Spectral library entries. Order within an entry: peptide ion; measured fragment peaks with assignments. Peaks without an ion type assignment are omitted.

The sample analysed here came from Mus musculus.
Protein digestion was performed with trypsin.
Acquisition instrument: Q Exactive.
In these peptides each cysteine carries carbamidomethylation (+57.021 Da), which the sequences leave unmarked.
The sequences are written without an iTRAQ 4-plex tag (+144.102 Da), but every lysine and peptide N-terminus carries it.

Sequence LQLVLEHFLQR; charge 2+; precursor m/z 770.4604
386.25 = 100.00% b_2; 1041.58 = 94.87% y_8; 499.34 = 93.65% b_3; 700.39 = 93.56% y_5; 942.52 = 90.60% y_7; 1154.67 = 72.32% y_9
145.11 = 71.32% intact tag; 1282.72 = 68.36% y_10; 110.07 = 52.22% immonium H; 258.19 = 51.48% b_1; 829.43 = 49.87% y_6; 175.12 = 49.13% y_1
598.41 = 43.41% b_4; 471.34 = 29.87% a_3; 120.08 = 28.70% immonium F; 761.45 = 28.52% p-H2O²⁺; 230.20 = 28.29% a_1; 563.33 = 27.02% y_4
285.13 = 22.26% int HF; 840.53 = 21.90% b_6; 303.18 = 18.91% y_2; 416.26 = 18.69% y_3; 1265.70 = 17.81% y_10-NH3; 683.36 = 15.97% y_5-NH3
527.26 = 15.23% int LEHF; 242.15 = 12.91% int QL; 380.19 = 12.91% int LEH; 414.18 = 12.67% int EHF; 711.49 = 12.23% b_5
Probability correct: 99%

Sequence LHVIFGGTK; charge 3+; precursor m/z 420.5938
395.25 = 100.00% b_2; 506.31 = 81.47% y_4; 120.08 = 77.08% immonium F; 291.21 = 73.96% y_1; 653.37 = 45.70% y_5; 494.32 = 42.21% b_3
449.28 = 35.88% y_3; 145.11 = 34.98% intact tag; 392.26 = 20.97% y_2; 110.07 = 20.68% immonium H; 466.33 = 12.35% a_3; 367.26 = 11.28% a_2
258.19 = 10.76% b_1; 488.30 = 9.83% y_4-H2O; 198.13 = 8.53% b_2²⁺; 205.10 = 6.30% int FG; 216.14 = 6.18% y_3-H2O²⁺; 247.66 = 6.13% b_3²⁺
431.27 = 4.66% y_3-H2O; 635.36 = 4.64% y_5-H2O; 230.20 = 4.45% a_1; 177.10 = 4.25% int FG-CO; 209.14 = 4.00% int HV-CO; 607.41 = 3.87% b_4
237.13 = 3.12% int HV; 374.25 = 3.08% y_2-H2O; 244.65 = 3.05% y_4-H2O²⁺
Probability correct: 99%

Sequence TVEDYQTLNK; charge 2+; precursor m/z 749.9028
291.21 = 100.00% y_1; 589.29 = 62.22% b_4; 145.11 = 59.04% intact tag; 405.26 = 44.01% y_2; 246.16 = 37.65% b_1; 218.16 = 28.42% a_1
136.08 = 26.12% immonium Y; 619.39 = 25.63% y_4; 518.34 = 22.73% y_3; 474.27 = 20.50% b_3; 910.52 = 17.45% y_6; 345.23 = 13.94% b_2
880.42 = 12.09% b_6; 388.23 = 11.28% y_2-NH3; 752.36 = 10.45% b_5; 747.45 = 10.01% y_5; 1025.53 = 8.60% y_7; 963.45 = 8.59% b_7-H2O
730.42 = 7.30% y_5-NH3; 317.23 = 6.83% a_2; 292.13 = 6.72% int YQ; 1154.58 = 6.51% y_8
Probability correct: 99%

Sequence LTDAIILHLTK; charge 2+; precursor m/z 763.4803
545.31 = 100.00% b_4; 291.21 = 88.15% y_1; 474.27 = 84.18% b_3; 145.11 = 82.59% intact tag; 392.26 = 77.44% y_2; 658.39 = 73.38% b_5
110.07 = 54.28% immonium H; 642.41 = 51.28% y_4; 505.35 = 45.56% y_3; 755.49 = 27.44% y_5; 258.19 = 24.04% b_1; 868.58 = 23.45% y_6
884.56 = 16.92% b_7; 364.23 = 15.75% int ILH; 230.20 = 14.15% a_1; 630.40 = 11.38% a_5
Probability correct: 99%